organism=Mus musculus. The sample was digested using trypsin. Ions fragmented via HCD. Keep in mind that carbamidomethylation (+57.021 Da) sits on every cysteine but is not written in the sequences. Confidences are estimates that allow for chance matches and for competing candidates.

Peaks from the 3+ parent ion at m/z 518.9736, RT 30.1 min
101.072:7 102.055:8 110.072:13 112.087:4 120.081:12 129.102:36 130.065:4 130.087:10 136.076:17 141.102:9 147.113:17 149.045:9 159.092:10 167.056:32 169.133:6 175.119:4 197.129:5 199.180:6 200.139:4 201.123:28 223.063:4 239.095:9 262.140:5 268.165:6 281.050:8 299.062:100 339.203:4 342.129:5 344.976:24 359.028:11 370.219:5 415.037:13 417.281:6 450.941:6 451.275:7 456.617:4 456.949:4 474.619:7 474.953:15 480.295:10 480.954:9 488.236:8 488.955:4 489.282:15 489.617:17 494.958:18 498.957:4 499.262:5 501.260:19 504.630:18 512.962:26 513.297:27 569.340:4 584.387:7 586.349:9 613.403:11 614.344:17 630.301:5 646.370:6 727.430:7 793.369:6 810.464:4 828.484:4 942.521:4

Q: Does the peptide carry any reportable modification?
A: Nope.

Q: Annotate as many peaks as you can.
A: 147.11 y1 +K | 417.28 y4 +AAK | 613.40 y6 +PV | 370.22 b3 +RNV | 501.26 b4 +M | 614.34 b5 +I | 727.43 b6 +L | 828.48 b7 +T | 942.52 b8 +N | 129.10 y1-18 | 130.09 y1-17 | 810.46 b7-18 | 586.35 a5 | 513.30 precursor-17^3 | 112.09 immonium R-17

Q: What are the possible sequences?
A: RNVMILTNPVAAKK
Certainty: 90%

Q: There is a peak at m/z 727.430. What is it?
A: m/z 727.430 is due to b6, that is, the first 6 residues (RNVMIL), charge 1+.

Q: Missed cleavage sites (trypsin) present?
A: n = 2; after R1 and K13.

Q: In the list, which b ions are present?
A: b3, b4, b5, b6, b7 and b8.